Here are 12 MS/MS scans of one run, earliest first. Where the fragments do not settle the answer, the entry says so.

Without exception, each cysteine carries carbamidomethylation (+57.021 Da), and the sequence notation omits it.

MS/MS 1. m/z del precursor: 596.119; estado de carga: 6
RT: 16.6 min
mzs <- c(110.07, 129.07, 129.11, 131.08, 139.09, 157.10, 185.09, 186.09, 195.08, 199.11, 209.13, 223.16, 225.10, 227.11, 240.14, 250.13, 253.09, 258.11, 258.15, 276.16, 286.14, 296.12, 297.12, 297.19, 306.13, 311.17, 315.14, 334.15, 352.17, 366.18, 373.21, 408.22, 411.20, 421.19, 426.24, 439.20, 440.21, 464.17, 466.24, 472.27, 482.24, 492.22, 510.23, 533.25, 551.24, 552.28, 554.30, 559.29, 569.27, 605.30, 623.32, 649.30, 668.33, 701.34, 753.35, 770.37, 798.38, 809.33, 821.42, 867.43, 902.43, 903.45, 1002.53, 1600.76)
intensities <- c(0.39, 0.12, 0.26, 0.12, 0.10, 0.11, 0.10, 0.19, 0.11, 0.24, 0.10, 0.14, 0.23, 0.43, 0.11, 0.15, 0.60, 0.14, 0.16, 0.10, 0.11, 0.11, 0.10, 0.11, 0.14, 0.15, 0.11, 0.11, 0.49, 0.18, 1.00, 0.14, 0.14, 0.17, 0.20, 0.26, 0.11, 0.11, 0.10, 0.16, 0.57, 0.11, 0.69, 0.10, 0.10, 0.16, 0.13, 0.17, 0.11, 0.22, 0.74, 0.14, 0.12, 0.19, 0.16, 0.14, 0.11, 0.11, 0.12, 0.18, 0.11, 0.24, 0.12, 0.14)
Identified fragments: 276.16 [y2+], 373.21 [y3+], 472.27 [y4+], 1600.76 [y14+], 258.15 [b3+], 510.23 [b5+], 623.32 [b6+], 902.43 [b17++], 240.14 [b3-H2O+], 492.22 [b5-H2O+], 131.08 [a2+], 482.24 [a5+], 286.14 [internal PST], 297.19 [internal PAK], 352.17 [internal VDH], 426.24 [internal PAKE], 439.20 [internal SVDH], 554.30 [internal PAKEQ], 110.07 [imm(H)]
Assignment: ASVDHIPAKEQESPEGQAPSTDQETSKDHVPEK [0.90]
Chemical formula: C149H235N43O59 | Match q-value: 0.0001 | Measured neutral mass: 3570.670 Da

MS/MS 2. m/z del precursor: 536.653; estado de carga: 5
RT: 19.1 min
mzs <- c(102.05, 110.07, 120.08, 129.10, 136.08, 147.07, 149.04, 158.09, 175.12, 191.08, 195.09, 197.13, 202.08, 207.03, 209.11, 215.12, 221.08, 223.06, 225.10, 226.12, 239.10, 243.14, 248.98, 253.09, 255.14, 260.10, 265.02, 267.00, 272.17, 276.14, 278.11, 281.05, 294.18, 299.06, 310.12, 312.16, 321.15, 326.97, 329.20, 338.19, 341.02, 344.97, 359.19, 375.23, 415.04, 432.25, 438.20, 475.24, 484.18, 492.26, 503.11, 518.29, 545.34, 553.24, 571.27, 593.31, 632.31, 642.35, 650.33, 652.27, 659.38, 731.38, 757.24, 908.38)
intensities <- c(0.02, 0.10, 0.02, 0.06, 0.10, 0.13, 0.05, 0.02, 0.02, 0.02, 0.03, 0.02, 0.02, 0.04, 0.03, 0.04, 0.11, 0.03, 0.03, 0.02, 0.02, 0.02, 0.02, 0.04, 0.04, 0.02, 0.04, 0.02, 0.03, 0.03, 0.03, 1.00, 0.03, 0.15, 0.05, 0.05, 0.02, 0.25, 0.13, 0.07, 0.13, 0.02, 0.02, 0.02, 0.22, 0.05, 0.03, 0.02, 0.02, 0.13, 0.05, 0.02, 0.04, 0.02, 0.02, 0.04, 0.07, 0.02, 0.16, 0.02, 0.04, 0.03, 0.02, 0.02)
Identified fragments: 175.12 [y1+], 272.17 [y2+], 329.20 [y3+], 492.26 [y4+], 593.31 [y5+], 650.33 [y6+], 129.10 [b2++], 158.09 [y1-NH3+], 255.14 [y2-NH3+], 312.16 [y3-NH3+], 475.24 [y4-NH3+], 632.31 [y6-H2O+], 731.38 [y7-H2O+], 310.12 [internal GHD], 110.07 [imm(H)], 136.08 [imm(Y)]
Assignment: KKGHDDCGDHLAHSSDGLVGTYGPR [0.90]
Chemical formula: C111H171N37O39S | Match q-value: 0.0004 | Measured neutral mass: 2678.229 Da

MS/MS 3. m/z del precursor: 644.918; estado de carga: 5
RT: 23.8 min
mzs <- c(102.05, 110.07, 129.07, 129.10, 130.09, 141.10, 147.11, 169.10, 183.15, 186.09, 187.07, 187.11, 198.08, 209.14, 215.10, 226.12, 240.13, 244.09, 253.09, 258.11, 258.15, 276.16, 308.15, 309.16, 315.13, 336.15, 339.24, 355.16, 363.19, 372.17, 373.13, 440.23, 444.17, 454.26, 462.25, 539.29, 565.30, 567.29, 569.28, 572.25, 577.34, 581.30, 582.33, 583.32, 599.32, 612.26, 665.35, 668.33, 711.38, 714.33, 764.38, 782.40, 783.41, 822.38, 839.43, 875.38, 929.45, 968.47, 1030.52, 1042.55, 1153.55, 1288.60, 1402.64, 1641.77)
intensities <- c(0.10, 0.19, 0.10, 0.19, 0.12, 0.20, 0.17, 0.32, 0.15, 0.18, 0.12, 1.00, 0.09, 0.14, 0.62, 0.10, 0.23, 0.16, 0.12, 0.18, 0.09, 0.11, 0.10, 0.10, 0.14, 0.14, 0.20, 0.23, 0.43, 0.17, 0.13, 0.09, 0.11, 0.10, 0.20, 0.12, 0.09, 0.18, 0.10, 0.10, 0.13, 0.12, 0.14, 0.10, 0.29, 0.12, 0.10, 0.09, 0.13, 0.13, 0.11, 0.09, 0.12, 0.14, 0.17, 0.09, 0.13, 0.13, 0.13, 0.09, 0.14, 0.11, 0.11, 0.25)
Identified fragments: 276.16 [y2+], 363.19 [y3+], 462.25 [y4+], 599.32 [y5+], 714.33 [y6+], 1030.52 [y9+], 1402.64 [y12+], 1641.77 [y15+], 215.10 [b2+], 129.10 [y1-H2O+], 581.30 [y5-H2O+], 668.33 [b13-NH3++], 187.11 [a2+], 240.13 [internal PAA], 258.11 [internal EAG], 315.13 [internal EGQ], 339.24 [internal PLK], 355.16 [internal PAAD], 373.13 [internal DQE], 444.17 [internal DQEA], 612.26 [internal PAADQE], 102.05 [imm(E)], 110.07 [imm(H)]
Assignment: DVIPLKDQEAGEGQVPAADQETSKDHVSEK [0.90]
Chemical formula: C135H218N38O53 | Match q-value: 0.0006 | Measured neutral mass: 3219.554 Da

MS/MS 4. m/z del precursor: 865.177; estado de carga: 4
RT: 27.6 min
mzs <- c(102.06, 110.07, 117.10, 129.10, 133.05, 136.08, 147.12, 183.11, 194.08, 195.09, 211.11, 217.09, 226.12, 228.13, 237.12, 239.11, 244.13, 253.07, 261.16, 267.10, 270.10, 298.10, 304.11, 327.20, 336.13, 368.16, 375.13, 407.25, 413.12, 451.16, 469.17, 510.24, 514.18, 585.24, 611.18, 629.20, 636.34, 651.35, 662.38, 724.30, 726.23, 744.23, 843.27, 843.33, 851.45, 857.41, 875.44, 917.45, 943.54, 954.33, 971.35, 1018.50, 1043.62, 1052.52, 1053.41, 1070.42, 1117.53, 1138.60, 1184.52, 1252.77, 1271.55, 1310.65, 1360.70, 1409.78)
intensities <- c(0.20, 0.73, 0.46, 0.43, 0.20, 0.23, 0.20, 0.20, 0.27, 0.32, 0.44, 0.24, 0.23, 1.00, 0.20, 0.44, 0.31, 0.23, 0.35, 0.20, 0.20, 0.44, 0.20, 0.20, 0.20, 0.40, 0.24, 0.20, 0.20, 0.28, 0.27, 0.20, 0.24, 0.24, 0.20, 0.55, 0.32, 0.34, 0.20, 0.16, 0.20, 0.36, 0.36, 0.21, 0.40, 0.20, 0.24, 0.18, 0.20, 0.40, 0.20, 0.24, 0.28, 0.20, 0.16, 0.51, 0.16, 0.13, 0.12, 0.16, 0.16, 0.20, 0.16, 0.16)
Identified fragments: 261.16 [y2+], 651.35 [y5+], 917.45 [y7+], 1018.50 [y8+], 228.13 [b2+], 327.20 [b3+], 1070.42 [b9+], 244.13 [y2-NH3+], 211.11 [b2-NH3+], 375.13 [internal VDC], 469.17 [internal HTDD], 110.07 [imm(H)], 136.08 [imm(Y)]
Assignment: VQVDCHTDDISGASTYKRPPIVTHEYNLNK [0.60]; alternatively another sequence or form [0.40]
Measured neutral mass: 3456.679 Da

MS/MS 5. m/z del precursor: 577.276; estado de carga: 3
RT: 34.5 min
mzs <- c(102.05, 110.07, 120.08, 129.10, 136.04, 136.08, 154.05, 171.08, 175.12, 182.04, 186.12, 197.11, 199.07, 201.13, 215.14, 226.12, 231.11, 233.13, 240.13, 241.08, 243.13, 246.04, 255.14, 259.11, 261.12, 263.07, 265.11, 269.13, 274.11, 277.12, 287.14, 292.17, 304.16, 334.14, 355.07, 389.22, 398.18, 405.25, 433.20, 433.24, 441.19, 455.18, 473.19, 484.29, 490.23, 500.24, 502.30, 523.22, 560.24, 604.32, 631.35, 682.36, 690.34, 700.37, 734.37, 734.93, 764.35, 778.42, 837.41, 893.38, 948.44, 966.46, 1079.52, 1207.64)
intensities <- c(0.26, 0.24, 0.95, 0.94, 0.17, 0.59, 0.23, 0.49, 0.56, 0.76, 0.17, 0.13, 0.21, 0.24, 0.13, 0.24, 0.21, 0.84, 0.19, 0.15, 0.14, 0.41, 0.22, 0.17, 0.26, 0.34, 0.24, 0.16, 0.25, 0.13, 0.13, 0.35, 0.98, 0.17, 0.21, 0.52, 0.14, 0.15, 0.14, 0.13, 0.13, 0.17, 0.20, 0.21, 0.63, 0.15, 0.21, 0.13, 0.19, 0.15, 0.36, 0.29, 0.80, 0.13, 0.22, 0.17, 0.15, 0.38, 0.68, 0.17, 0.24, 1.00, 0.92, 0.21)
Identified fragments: 175.12 [y1+], 304.16 [y2+], 433.20 [y3+], 490.23 [y4+], 690.34 [y6+], 837.41 [y7+], 966.46 [y8+], 1079.52 [y9+], 1207.64 [y10+], 604.32 [y10++], 734.37 [y12++], 263.07 [b2+], 764.35 [b6+], 473.19 [y4-NH3+], 560.24 [y5-NH3+], 948.44 [y8-H2O+], 199.07 [b2-CH4SO+], 700.37 [b6-CH4SO+], 215.14 [internal IE-CO], 233.13 [internal PY-CO], 243.13 [internal IE], 261.12 [internal PY], 292.17 [internal YK], 389.22 [internal PYK], 631.35 [internal PYKIE], 778.42 [internal PYKIEF], 102.05 [imm(E)], 120.08 [imm(F)], 136.08 [imm(Y)]
Assignment: DM[Oxidation]PYKIEFLSGEER [0.99]
Chemical formula: C76H116N18O26S | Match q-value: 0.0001 | Measured neutral mass: 1728.806 Da

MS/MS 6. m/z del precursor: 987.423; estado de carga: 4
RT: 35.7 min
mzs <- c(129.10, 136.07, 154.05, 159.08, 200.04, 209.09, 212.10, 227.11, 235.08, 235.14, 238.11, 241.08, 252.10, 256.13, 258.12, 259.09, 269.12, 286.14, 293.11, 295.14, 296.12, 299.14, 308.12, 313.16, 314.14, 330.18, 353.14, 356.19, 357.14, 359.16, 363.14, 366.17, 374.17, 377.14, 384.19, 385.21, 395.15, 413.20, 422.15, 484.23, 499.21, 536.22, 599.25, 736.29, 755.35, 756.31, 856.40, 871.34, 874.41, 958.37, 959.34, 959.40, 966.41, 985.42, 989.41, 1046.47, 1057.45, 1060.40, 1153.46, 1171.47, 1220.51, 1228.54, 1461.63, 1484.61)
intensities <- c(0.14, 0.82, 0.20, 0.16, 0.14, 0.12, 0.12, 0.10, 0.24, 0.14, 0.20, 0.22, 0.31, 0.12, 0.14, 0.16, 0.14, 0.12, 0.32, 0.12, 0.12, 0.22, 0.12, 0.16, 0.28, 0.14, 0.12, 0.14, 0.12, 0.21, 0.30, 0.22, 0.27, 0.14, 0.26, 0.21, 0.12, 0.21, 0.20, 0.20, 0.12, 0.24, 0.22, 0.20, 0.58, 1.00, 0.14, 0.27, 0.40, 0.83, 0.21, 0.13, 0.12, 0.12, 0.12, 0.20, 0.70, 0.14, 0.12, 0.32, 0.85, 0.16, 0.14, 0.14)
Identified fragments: 536.22 [y4+], 756.31 [y6+], 871.34 [y7+], 958.37 [y8+], 1057.45 [y9+], 1220.51 [y10+], 1461.63 [y13+], 235.08 [b2+], 363.14 [b3+], 299.14 [b3-CH4SO+], 499.21 [b5-H2O+], 256.13 [internal PGT], 296.12 [internal PTD-H2O], 314.14 [internal PTD], 357.14 [internal PGSD], 359.16 [internal VSDG], 384.19 [internal PGTGA], 385.21 [internal DVAV], 136.07 [imm(Y)]
Assignment: SM[Oxidation]QPGSDQNHFCQPTDVAVDPGTGAIYVSDGYCNSR [0.90]
Chemical formula: C163H244N48O61S3 | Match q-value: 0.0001 | Measured neutral mass: 3945.663 Da

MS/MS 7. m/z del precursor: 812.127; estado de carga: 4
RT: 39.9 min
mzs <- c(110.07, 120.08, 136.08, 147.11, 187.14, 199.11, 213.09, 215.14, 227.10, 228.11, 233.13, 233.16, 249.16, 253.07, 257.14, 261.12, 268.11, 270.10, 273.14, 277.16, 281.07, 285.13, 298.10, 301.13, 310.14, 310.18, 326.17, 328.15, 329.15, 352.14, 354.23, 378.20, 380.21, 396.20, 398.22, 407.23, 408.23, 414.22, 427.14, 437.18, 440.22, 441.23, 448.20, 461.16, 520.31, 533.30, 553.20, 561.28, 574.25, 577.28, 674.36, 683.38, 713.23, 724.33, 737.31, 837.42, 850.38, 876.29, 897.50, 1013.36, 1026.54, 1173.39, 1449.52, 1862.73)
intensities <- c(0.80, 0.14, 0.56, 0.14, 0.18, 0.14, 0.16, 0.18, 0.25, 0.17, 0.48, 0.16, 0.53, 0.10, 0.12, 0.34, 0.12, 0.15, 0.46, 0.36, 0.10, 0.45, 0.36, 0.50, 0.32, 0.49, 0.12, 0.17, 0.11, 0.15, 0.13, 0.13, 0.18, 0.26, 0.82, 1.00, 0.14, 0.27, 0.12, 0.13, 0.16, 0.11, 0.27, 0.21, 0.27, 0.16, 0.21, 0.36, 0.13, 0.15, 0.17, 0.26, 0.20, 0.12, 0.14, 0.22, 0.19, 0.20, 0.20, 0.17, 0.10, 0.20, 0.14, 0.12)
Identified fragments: 147.11 [y1+], 310.18 [y2+], 407.23 [y3+], 520.31 [y4+], 683.38 [y5+], 897.50 [y7+], 1026.54 [y8+], 398.22 [b3+], 561.28 [b4+], 674.36 [b5+], 837.42 [b6+], 380.21 [b3-H2O+], 233.16 [a2+], 310.14 [internal PET-H2O], 328.15 [internal PET], 427.14 [internal CHE], 440.22 [internal YLY], 441.23 [internal PETI], 448.20 [internal FHY], 461.16 [internal CHY], 110.07 [imm(H)], 120.08 [imm(F)], 136.08 [imm(Y)]
Assignment: IFHYLYICHYCHEGNDPETIYLPYK [0.90]
Chemical formula: C152H209N35O41S2 | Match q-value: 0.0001 | Measured neutral mass: 3244.479 Da

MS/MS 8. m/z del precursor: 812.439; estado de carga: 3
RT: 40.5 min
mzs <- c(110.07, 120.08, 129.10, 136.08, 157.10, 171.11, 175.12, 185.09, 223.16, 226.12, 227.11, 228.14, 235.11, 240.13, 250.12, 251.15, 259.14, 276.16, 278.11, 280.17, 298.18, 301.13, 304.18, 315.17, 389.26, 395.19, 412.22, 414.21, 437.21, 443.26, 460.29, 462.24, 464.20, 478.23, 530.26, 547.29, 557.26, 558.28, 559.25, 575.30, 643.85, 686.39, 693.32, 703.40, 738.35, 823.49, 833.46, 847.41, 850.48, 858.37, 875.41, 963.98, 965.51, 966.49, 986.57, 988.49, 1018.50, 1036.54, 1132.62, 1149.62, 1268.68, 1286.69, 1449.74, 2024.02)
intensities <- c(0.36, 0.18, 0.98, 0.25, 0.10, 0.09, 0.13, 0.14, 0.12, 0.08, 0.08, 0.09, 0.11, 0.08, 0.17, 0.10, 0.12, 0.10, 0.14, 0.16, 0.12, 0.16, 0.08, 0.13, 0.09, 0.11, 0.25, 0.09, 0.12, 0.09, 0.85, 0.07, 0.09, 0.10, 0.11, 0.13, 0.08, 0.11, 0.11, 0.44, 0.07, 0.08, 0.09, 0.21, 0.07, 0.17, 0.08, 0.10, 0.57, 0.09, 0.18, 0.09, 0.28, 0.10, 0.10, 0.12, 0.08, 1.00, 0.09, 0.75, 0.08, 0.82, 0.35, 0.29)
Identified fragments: 175.12 [y1+], 276.16 [y2+], 389.26 [y3+], 460.29 [y4+], 703.40 [y6+], 850.48 [y7+], 965.51 [y8+], 1036.54 [y9+], 1449.74 [y12+], 963.98 [y16++], 2024.02 [y17+], 823.49 [b8+], 986.57 [b9+], 1149.62 [b10+], 1286.69 [b11+], 643.85 [b11++], 259.14 [y2-NH3+], 443.26 [y4-NH3+], 686.39 [y6-NH3+], 833.46 [y7-NH3+], 1132.62 [b10-NH3+], 1268.68 [b11-H2O+], 157.10 [internal PS-CO], 185.09 [internal PS], 228.14 [internal IN], 278.11 [internal NY], 298.18 [internal PSI], 301.13 [internal YH], 315.17 [internal SIN], 412.22 [internal PSIN], 414.21 [internal YHL], 437.21 [internal HLAD], 462.24 [internal ADFK], 478.23 [internal SINY], 110.07 [imm(H)], 120.08 [imm(F)], 136.08 [imm(Y)]
Assignment: LGIKPSINYYHLADFKDALTR [0.99]
Chemical formula: C113H175N29O31 | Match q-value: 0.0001 | Measured neutral mass: 2434.295 Da

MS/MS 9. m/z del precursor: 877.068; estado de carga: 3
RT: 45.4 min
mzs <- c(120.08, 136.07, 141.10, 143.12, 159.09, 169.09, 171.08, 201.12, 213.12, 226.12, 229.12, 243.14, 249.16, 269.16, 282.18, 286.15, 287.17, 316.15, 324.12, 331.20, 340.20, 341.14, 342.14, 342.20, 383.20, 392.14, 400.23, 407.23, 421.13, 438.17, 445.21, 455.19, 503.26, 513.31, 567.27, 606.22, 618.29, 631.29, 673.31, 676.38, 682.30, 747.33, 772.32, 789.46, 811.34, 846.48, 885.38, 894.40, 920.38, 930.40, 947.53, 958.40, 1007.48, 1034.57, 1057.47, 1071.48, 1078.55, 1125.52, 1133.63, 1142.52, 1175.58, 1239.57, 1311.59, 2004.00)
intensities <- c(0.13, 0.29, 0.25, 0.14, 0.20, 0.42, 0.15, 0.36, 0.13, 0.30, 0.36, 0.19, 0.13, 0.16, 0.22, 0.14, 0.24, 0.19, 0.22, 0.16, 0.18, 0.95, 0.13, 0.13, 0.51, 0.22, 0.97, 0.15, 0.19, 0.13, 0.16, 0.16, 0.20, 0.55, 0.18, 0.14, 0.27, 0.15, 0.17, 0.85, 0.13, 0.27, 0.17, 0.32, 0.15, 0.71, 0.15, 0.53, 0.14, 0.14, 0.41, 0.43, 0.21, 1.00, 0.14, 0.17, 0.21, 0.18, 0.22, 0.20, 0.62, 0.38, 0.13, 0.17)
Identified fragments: 407.23 [y3+], 567.27 [y4+], 682.30 [y5+], 811.34 [y6+], 958.40 [y7+], 1071.48 [y8+], 1142.52 [y9+], 1239.57 [y10+], 747.33 [y6-CH4SO+], 894.40 [y7-CH4SO+], 1125.52 [y9-NH3+], 1175.58 [y10-CH4SO+], 920.38 [b10-NH3+], 120.08 [imm(F)], 136.07 [imm(Y)]
Assignment: GSGISSYGNNPQDIPAIFEDCM[Oxidation]LK [0.90]
Chemical formula: C112H173N29O40S2 | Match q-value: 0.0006 | Measured neutral mass: 2628.182 Da

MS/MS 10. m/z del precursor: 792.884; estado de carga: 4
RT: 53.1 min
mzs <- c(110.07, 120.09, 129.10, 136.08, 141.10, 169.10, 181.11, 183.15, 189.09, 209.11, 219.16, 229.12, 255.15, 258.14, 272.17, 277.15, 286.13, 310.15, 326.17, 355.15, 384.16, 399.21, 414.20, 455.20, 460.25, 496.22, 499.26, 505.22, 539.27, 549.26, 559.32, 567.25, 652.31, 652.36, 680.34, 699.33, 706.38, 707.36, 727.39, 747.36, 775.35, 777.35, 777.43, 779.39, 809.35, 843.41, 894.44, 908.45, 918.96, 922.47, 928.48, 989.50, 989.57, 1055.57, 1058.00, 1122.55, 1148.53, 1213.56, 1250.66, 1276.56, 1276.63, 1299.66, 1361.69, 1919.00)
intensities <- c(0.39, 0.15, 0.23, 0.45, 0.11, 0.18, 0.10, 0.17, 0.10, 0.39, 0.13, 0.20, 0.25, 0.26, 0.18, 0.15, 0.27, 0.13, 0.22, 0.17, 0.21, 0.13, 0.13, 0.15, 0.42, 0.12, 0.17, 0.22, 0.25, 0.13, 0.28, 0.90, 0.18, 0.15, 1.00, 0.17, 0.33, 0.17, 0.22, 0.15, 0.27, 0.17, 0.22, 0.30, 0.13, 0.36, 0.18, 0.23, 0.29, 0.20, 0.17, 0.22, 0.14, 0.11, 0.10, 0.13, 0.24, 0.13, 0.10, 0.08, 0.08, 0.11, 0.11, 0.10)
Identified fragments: 272.17 [y2+], 460.25 [y4+], 559.32 [y5+], 706.38 [y6+], 777.43 [y7+], 908.45 [y8+], 727.39 [y12++], 209.11 [b2+], 310.15 [b3+], 496.22 [b5+], 567.25 [b6+], 680.34 [b7+], 843.41 [b8+], 255.15 [y2-NH3+], 1919.00 [y17-CH4SO+], 181.11 [a2+], 189.09 [internal TS], 229.12 [internal LD], 277.15 [internal IY], 110.07 [imm(H)], 136.08 [imm(Y)]
Assignment: HATGEAIYLDDM[Oxidation]PAVDRELFMAFVTSPR [0.85]; alternatively another sequence or form [0.15]
Chemical formula: C140H214N36O44S2 | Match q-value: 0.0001 | Measured neutral mass: 3167.507 Da

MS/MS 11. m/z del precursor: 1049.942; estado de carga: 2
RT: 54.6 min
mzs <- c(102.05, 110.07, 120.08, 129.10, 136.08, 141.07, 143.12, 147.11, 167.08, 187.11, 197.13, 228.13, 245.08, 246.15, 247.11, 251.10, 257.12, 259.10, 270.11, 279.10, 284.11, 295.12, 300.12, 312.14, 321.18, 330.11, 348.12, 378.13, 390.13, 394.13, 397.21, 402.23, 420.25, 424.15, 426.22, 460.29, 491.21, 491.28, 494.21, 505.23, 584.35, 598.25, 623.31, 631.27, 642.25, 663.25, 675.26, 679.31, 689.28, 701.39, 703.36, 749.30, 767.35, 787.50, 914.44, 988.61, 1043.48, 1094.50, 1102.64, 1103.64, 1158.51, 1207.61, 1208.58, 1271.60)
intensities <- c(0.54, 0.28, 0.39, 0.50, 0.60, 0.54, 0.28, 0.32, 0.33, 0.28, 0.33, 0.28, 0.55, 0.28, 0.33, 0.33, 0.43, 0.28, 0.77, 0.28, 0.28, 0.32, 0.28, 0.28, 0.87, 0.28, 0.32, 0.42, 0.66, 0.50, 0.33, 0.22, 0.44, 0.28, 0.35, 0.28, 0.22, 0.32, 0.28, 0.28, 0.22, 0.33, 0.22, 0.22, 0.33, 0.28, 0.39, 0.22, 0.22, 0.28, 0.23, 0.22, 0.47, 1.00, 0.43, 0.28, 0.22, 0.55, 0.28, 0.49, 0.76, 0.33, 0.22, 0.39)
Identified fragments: 321.18 [y3+], 420.25 [y4+], 491.28 [y5+], 767.35 [y7+], 914.44 [y8+], 1043.48 [y9+], 1158.51 [y10+], 1271.60 [y11+], 129.10 [y1-H2O+], 402.23 [y4-H2O+], 703.36 [y7-CH4SO+], 141.07 [b2-H2O+], 270.11 [b3-H2O+], 378.13 [internal DDF], 394.13 [internal YDD], 505.23 [internal FLDE], 120.08 [imm(F)], 136.08 [imm(Y)]
Assignment: GTEYDDFLDEFM[Oxidation]EAVSSK [0.90]
Chemical formula: C91H131N19O36S | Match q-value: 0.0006 | Measured neutral mass: 2097.869 Da

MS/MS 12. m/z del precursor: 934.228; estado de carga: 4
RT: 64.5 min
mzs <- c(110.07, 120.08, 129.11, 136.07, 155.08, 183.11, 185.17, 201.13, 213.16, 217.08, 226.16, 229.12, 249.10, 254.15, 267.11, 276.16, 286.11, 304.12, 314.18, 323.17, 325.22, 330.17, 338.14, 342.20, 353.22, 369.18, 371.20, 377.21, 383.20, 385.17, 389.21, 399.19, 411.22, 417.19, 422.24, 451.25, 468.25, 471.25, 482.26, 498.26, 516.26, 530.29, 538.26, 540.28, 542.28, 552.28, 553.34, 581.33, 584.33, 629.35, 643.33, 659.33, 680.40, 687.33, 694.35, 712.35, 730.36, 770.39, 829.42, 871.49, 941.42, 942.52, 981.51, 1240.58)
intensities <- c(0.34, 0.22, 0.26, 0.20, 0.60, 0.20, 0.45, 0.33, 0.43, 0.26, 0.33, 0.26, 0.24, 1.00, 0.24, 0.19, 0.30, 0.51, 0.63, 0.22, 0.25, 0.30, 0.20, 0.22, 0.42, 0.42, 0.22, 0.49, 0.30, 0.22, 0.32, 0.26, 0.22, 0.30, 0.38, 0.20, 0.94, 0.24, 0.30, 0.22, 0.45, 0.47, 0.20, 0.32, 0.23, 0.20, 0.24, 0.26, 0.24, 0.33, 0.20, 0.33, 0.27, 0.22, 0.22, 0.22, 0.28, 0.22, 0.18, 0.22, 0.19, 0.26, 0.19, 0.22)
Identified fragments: 276.16 [y2+], 377.21 [y3+], 687.33 [y5+], 213.16 [b2+], 516.26 [b5+], 629.35 [b6+], 871.49 [b8+], 942.52 [b9+], 941.42 [y16-NH3++], 498.26 [b5-H2O+], 185.17 [a2+], 254.15 [internal PGV], 330.17 [internal TDL], 342.20 [internal DLL], 417.19 [internal STDL], 581.33 [internal PGVVDI], 110.07 [imm(H)], 120.08 [imm(F)], 136.07 [imm(Y)]
Assignment: IVSTDLLEALSLPGVVDIVTAEHLQDGNM[Oxidation]FYTEK [0.60]; alternatively another sequence or form [0.40]
Measured neutral mass: 3732.883 Da

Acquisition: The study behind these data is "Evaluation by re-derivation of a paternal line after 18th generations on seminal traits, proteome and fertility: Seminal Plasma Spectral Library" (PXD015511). The sample derives from Oryctolagus cuniculus. The study asks whether 18 generations of selection for daily weight gain in a paternal rabbit line changed semen traits, the seminal plasma and sperm proteome, and fertility, by comparing two groups re-derived from vitrified embryos. These runs form a spectral library: a pool of seminal plasma from both groups, split into gel slices and run in data-dependent mode to support later SWATH quantification. Pooled seminal plasma was resolved by 1D SDS-PAGE into 5 slices, in-gel trypsin digested, and analysed by nano-LC (C18, 30 min gradient) on a TripleTOF 5600 in data-dependent acquisition for a spectral library. Conditions of this sample: strain: paternal line R; material: seminal plasma; extract: 1D SDS-PAGE gel slices, in-gel trypsin digest. Digestion enzyme: trypsin. Data acquired on TripleTOF 5600.